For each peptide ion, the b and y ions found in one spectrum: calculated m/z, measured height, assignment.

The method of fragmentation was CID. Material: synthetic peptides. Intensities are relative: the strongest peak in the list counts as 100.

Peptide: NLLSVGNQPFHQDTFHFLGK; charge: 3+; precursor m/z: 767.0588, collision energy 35
228.1343 = 7% (b2+); 301.1765 = 1% (y5++); 317.2183 = 2% (y3+); 341.2183 = 31% (b3+); 425.2345 = 2% (y7++)
428.2504 = 7% (b4+); 464.2867 = 5% (y4+); 482.7480 = 2% (y8++); 527.3188 = 3% (b5+); 546.7773 = 1% (y9++)
584.3402 = 2% (b6+); 601.3456 = 2% (y5+); 604.3146 = 1% (b11++); 615.3067 = 3% (y10++); 668.3439 = 1% (b12++)
688.8409 = 1% (y11++); 698.3832 = 1% (b7+); 737.3673 = 30% (y12++); 748.4141 = 2% (y6+); 776.3812 = 1% (b14++)
801.3966 = 2% (y13++); 826.4418 = 6% (b8+); 849.4617 = 5% (y7+); 849.9153 = 5% (b15++); 886.9288 = 100% (y15++)
918.4448 = 4% (b16++); 923.4945 = 1% (b9+); 964.4887 = 2% (y8+); 1070.5629 = 1% (b10+); 1077.0317 = 1% (b19++)
1092.5472 = 2% (y9+); 1207.6218 = 1% (b11+); 1229.6062 = 1% (y10+); 1335.6804 = 1% (b12+); 1376.6746 = 1% (y11+)
1450.7074 = 1% (b13+); 1473.7274 = 1% (y12+)

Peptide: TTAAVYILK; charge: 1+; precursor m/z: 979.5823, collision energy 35
274.1397 = 1% (b3+); 345.1768 = 12% (b4+); 373.2809 = 27% (y3+); 444.2453 = 22% (b5+); 536.3442 = 100% (y4+)
607.3086 = 59% (b6+); 635.4127 = 29% (y5+); 706.4498 = 24% (y6+); 720.3926 = 76% (b7+); 777.4869 = 23% (y7+)
833.4767 = 28% (b8+); 878.5346 = 2% (y8+)

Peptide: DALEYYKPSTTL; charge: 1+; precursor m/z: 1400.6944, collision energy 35
421.2293 = 1% (y4+); 429.1980 = 8% (b4+); 518.2820 = 22% (y5+); 592.2613 = 47% (b5+); 646.3770 = 63% (y6+)
755.3246 = 100% (b6+); 809.4404 = 34% (y7+); 883.4196 = 12% (b7+); 972.5037 = 43% (y8+); 980.4724 = 24% (b8+)
1067.5044 = 11% (b9+); 1101.5463 = 13% (y9+); 1168.5521 = 26% (b10+); 1214.6304 = 11% (y10+); 1269.5997 = 43% (b11+)
1285.6675 = 82% (y11+)

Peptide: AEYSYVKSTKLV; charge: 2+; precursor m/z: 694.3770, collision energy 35
201.0870 = 4% (b2+); 231.1703 = 7% (y2+); 338.2236 = 1% (y6++); 359.2653 = 4% (y3+); 364.1503 = 9% (b3+)
421.2082 = 1% (b7++); 451.1823 = 5% (b4+); 460.3130 = 3% (y4+); 469.2895 = 1% (y8++); 512.8055 = 10% (y9++)
515.2480 = 1% (b9++); 547.3450 = 15% (y5+); 579.2955 = 12% (b10++); 594.3372 = 67% (y10++); 614.2457 = 7% (b5+)
635.8375 = 100% (b11++); 658.8585 = 7% (y11++); 675.4399 = 25% (y6+); 713.3141 = 9% (b6+); 774.5084 = 21% (y7+)
841.4091 = 2% (b7+); 928.4411 = 5% (b8+); 937.5717 = 16% (y8+); 1024.6038 = 16% (y9+); 1029.4888 = 9% (b9+)
1157.5837 = 23% (b10+); 1187.6670 = 7% (y10+); 1270.6677 = 1% (b11+); 1316.7096 = 1% (y11+)

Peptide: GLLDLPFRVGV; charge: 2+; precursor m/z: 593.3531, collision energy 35
171.1128 = 1% (b2+); 175.1077 = 1% (y2+); 274.1761 = 3% (y3+); 284.1969 = 5% (b3+); 337.7029 = 1% (y6++)
394.2449 = 1% (y7++); 399.2238 = 16% (b4+); 430.2773 = 4% (y4+); 456.7687 = 1% (b8++); 506.3029 = 5% (b9++)
508.3004 = 13% (y9++); 512.3079 = 62% (b5+); 534.8137 = 11% (b10++); 564.8424 = 1% (y10++); 577.3456 = 2% (y5+)
609.3607 = 1% (b6+); 674.3984 = 100% (y6+); 756.4291 = 2% (b7+); 787.4825 = 11% (y7+); 902.5094 = 15% (y8+)
912.5302 = 6% (b8+); 1011.5986 = 7% (b9+); 1015.5935 = 2% (y9+); 1068.6200 = 1% (b10+)

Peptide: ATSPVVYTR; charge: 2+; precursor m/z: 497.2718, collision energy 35
173.0921 = 9% (b2+); 175.1190 = 1% (y1+); 260.1241 = 2% (b3+); 269.6528 = 1% (y4++); 276.1666 = 8% (y2+)
319.1870 = 1% (y5++); 357.1768 = 1% (b4+); 367.7134 = 44% (y6++); 411.2294 = 100% (y7++); 439.2299 = 18% (y3+)
456.2453 = 4% (b5+); 461.7533 = 3% (y8++); 538.2984 = 10% (y4+); 555.3137 = 8% (b6+); 637.3668 = 3% (y5+)
718.3770 = 4% (b7+); 734.4196 = 46% (y6+); 819.4247 = 1% (b8+); 821.4516 = 40% (y7+); 922.4993 = 1% (y8+)

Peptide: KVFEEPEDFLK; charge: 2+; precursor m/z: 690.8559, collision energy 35
228.1707 = 5% (b2+); 260.1969 = 4% (y2+); 317.1658 = 1% (b5++); 326.1711 = 1% (y5++); 365.6921 = 1% (b6++)
374.6974 = 1% (y6++); 375.2391 = 5% (b3+); 407.2653 = 30% (y3+); 430.2134 = 1% (b7++); 439.2187 = 1% (y7++)
487.7269 = 5% (b8++); 503.7400 = 1% (y8++); 504.2816 = 9% (b4+); 522.2922 = 16% (y4+); 561.2611 = 2% (b9++)
577.2742 = 2% (y9++); 617.8032 = 2% (b10++); 626.8084 = 2% (y10++); 633.3243 = 23% (b5+); 651.3348 = 3% (y5+)
730.3770 = 4% (b6+); 748.3876 = 76% (y6+); 859.4196 = 24% (b7+); 877.4302 = 34% (y7+); 974.4465 = 35% (b8+)
1006.4728 = 26% (y8+); 1121.5150 = 13% (b9+); 1153.5411 = 100% (y9+); 1234.5990 = 19% (b10+); 1252.6096 = 42% (y10+)

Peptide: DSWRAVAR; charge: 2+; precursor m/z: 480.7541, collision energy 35
175.1190 = 5% (y1+); 203.0663 = 1% (b2+); 246.1561 = 2% (y2+); 273.1270 = 1% (b4++); 286.6850 = 1% (y5++)
345.2245 = 2% (y3+); 358.1797 = 1% (b6++); 379.7246 = 3% (y6++); 389.1456 = 1% (b3+); 393.6983 = 1% (b7++)
416.2616 = 6% (y4+); 423.2407 = 100% (y7++); 545.2466 = 2% (b4+); 572.3627 = 1% (y5+); 616.2838 = 1% (b5+)
715.3522 = 4% (b6+); 758.4420 = 1% (y6+); 786.3893 = 7% (b7+)

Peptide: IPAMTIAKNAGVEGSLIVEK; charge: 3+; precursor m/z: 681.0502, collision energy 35
211.1441 = 4% (b2+); 276.1554 = 5% (y2+); 282.1812 = 5% (b3+); 301.1996 = 1% (y5++); 373.2263 = 1% (y7++)
375.2238 = 11% (y3+); 413.2217 = 5% (b4+); 437.7477 = 2% (y8++); 487.2819 = 4% (y9++); 488.3079 = 9% (y4+)
506.2864 = 5% (b10++); 514.2694 = 17% (b5+); 515.7926 = 3% (y10++); 534.7972 = 4% (b11++); 551.3112 = 2% (y11++)
584.3314 = 12% (b12++); 601.3920 = 7% (y5+); 608.3326 = 2% (y12++); 627.3535 = 13% (b6+); 648.8527 = 29% (b13++)
672.3801 = 16% (y13++); 677.3634 = 1% (b14++); 688.4240 = 6% (y6+); 698.3906 = 8% (b7+); 707.8986 = 35% (y14++)
720.8794 = 4% (b15++); 745.4454 = 52% (y7+); 764.4407 = 16% (y15++); 777.4214 = 9% (b16++); 814.9645 = 61% (y16++)
826.4855 = 8% (b8+); 833.9634 = 9% (b17++); 874.4880 = 66% (y8+); 880.4847 = 42% (y17++); 883.4977 = 6% (b18++)
916.0033 = 100% (y18++); 940.5284 = 3% (b9+); 948.0190 = 3% (b19++); 964.5297 = 36% (y19++); 973.5565 = 11% (y9+)
1011.5656 = 3% (b10+); 1030.5779 = 18% (y10+); 1068.5870 = 5% (b11+); 1101.6150 = 6% (y11+); 1167.6554 = 4% (b12+)
1215.6580 = 4% (y12+); 1296.6980 = 1% (b13+); 1343.7529 = 1% (y13+); 1353.7195 = 1% (b14+); 1414.7900 = 1% (y14+)
1765.9880 = 1% (b18+)

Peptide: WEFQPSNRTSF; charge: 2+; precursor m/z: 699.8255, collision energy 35
253.1183 = 3% (y2+); 316.1292 = 24% (b2+); 354.1660 = 1% (y3+); 356.1747 = 1% (y6++); 463.1976 = 11% (b3+)
468.7303 = 1% (y8++); 510.2671 = 3% (y4+); 523.2462 = 1% (b8++); 542.2645 = 5% (y9++); 591.2562 = 18% (b4+)
606.7858 = 1% (y10++); 617.2860 = 13% (b10++); 624.3100 = 2% (y5+); 688.3090 = 1% (b5+); 711.3420 = 3% (y6+)
775.3409 = 1% (b6+); 808.3948 = 100% (y7+); 889.3839 = 1% (b7+); 936.4534 = 12% (y8+); 1045.4850 = 2% (b8+)
1083.5217 = 22% (y9+); 1146.5327 = 2% (b9+); 1212.5643 = 1% (y10+); 1233.5647 = 1% (b10+)

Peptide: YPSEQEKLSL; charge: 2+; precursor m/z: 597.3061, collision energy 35
219.1339 = 22% (y2+); 261.1234 = 15% (b2+); 295.1814 = 1% (y5++); 332.2180 = 4% (y3+); 348.1554 = 6% (b3+)
359.2107 = 1% (y6++); 431.7007 = 2% (b7++); 460.3130 = 10% (y4+); 467.2480 = 7% (y8++); 477.1980 = 12% (b4+)
488.2427 = 14% (b8++); 515.7744 = 100% (y9++); 531.7587 = 39% (b9++); 589.3555 = 39% (y5+); 605.2566 = 5% (b5+)
717.4141 = 16% (y6+); 734.2991 = 10% (b6+); 846.4567 = 8% (y7+); 862.3941 = 23% (b7+); 933.4888 = 37% (y8+)
975.4782 = 32% (b8+); 1030.5415 = 6% (y9+); 1062.5103 = 5% (b9+)

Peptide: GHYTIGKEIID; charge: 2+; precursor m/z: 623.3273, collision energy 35
195.0876 = 6% (b2+); 247.1288 = 6% (y2+); 309.1789 = 1% (y5++); 315.1557 = 1% (b6++); 358.1510 = 9% (b3+)
360.2129 = 1% (y3+); 379.2032 = 1% (b7++); 394.2316 = 1% (y7++); 443.7245 = 3% (b8++); 444.7555 = 1% (y8++)
459.1987 = 5% (b4+); 489.2555 = 1% (y4+); 500.2665 = 26% (b9++); 526.2871 = 6% (y9++); 556.8086 = 100% (b10++)
572.2827 = 10% (b5+); 594.8166 = 4% (y10++); 617.3505 = 1% (y5+); 629.3042 = 2% (b6+); 674.3719 = 15% (y6+)
757.3992 = 3% (b7+); 787.4560 = 6% (y7+); 886.4418 = 3% (b8+); 888.5037 = 13% (y8+); 999.5258 = 25% (b9+)
1051.5670 = 18% (y9+); 1112.6099 = 1% (b10+)